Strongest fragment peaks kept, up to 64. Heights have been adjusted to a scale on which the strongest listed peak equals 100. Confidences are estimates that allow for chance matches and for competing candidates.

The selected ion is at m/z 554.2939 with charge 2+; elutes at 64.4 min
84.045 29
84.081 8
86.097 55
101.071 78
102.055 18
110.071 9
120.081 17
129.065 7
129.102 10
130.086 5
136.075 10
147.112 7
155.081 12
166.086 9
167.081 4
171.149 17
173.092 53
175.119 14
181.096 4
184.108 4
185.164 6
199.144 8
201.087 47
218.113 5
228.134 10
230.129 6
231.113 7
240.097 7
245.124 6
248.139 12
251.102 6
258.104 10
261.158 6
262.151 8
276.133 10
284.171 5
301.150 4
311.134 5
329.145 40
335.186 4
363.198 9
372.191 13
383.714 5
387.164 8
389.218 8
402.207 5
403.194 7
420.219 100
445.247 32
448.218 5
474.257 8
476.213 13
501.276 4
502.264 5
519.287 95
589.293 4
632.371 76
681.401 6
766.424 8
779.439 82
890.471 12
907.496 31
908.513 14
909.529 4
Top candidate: AEQFLVGTSR - 0.99
Calculated mass: 1106.5720 Da | Order not shown by the fragments: A1-E2
Fragment ions: 420.219 -> y4; 519.287 -> y5; 779.439 -> y7; 101.071 -> imm(Q); 632.371 -> y6; 86.097 -> imm(L/I); 173.092 -> a2; 201.087 -> b2; 329.145 -> b3; 445.247 -> y8-H2O++; 907.496 -> y8; 84.045 -> imm(E-H2O); 102.055 -> imm(E); 120.081 -> imm(F); 175.119 -> y1; 476.213 -> b4; 890.471 -> y8-NH3; 248.139 -> int. QF-CO; 276.133 -> int. QF; 363.198 -> y3; 389.218 -> int. QFL; 262.151 -> y2; 403.194 -> y4-NH3; 245.124 -> y2-NH3; 261.158 -> int. FL; 448.218 -> a4; 402.207 -> y4-H2O; 502.264 -> y5-NH3; 311.134 -> b3-H2O; 501.276 -> y5-H2O; 301.150 -> a3; 589.293 -> b5

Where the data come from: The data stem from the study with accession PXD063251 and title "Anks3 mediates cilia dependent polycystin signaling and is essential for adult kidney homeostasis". Organism of origin: Mus musculus. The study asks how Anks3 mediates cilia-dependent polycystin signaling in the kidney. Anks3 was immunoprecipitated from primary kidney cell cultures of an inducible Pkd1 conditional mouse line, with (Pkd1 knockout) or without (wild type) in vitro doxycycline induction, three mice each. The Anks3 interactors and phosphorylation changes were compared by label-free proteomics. Sample conditions: strain: Pkd1 flox/flox; Pax8rtTA; TetOCre; material: primary kidney cell culture; extract: anti-Anks3 immunoprecipitate, 75 kDa gel band. Proteolytic enzyme: trypsin. Acquired on Q Exactive Plus.